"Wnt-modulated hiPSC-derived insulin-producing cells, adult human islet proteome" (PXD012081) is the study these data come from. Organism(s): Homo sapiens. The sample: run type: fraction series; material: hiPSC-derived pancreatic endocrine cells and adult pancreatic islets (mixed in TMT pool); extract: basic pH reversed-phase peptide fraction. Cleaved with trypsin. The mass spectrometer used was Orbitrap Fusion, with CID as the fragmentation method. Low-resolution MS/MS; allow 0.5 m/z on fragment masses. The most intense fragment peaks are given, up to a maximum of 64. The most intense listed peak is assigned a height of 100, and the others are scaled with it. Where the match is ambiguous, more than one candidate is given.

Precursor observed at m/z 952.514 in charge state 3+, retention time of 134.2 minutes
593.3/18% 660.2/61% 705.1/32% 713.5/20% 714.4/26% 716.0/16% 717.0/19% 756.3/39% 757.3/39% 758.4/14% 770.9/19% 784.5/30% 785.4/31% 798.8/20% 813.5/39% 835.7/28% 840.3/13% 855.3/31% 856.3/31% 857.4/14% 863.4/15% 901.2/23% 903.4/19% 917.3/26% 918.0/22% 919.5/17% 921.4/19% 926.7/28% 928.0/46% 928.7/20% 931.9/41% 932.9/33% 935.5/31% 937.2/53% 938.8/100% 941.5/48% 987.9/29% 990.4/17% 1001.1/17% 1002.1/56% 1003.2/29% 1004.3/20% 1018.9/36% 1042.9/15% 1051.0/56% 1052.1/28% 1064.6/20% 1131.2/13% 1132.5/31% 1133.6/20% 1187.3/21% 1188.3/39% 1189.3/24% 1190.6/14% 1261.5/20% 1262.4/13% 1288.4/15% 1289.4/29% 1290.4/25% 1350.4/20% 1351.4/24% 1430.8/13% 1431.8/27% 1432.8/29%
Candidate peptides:
#1 [+229.1629]-RTELFIAAEGIHTGQFVYC[+57.0215]GK[+229.1629]	firm, 99%
Modifications: a TMT 6/10/11-plex tag on the N-terminus, carbamidomethylation on C19 and a TMT 6/10/11-plex tag on K21
Elemental formula: C124[13C]8H205N31[15N]2O35S
Monoisotopic mass: 2854.5206 Da
Cleavages seen: 9 of 20
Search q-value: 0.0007
Precursor neutral mass: 2854.520 Da
Residues whose order the peaks leave open: R1-F5, I6-E9, G10-I11, G14-Q15, C19-K21
Ion assignments:
593.3/18%(y(3)) 660.2/61%(?) 705.1/32%(?) 713.5/20%(y(10)(2+)) 714.4/26%(?) 716.0/16%(b(11)(2+)) 717.0/19%(?) 756.3/39%(y(4)) 757.3/39%(?) 758.4/14%(?) 770.9/19%(?) 784.5/30%(b(12)(2+)) 785.4/31%(?) 798.8/20%(y(12)(2+)) 813.5/39%(?) 835.7/28%(?) 840.3/13%(?) 855.3/31%(y(5)) 856.3/31%(?) 857.4/14%(?) 863.4/15%(?) 901.2/23%(?) 903.4/19%(?) 917.3/26%(?) 918.0/22%(?) 919.5/17%(?) 921.4/19%(?) 926.7/28%(?) 928.0/46%(b(15)(2+)) 928.7/20%(?) 931.9/41%(?) 932.9/33%(?) 935.5/31%(?) 937.2/53%(?) 938.8/100%(?) 941.5/48%(?) 987.9/29%(?) 990.4/17%(y(16)(2+)) 1001.1/17%(b(16)(2+)) 1002.1/56%(y(6)) 1003.2/29%(y(6) iso1) 1004.3/20%(?) 1018.9/36%(?) 1042.9/15%(?) 1051.0/56%(b(17)(2+)) 1052.1/28%(?) 1064.6/20%(?) 1131.2/13%(?) 1132.5/31%(b(18)(2+)) 1133.6/20%(?) 1187.3/21%(y(8)) 1188.3/39%(?) 1189.3/24%(?) 1190.6/14%(?) 1261.5/20%(?) 1262.4/13%(?) 1288.4/15%(y(9)) 1289.4/29%(?) 1290.4/25%(?) 1350.4/20%(?) 1351.4/24%(?) 1430.8/13%(b(11)) 1431.8/27%(?) 1432.8/29%(?)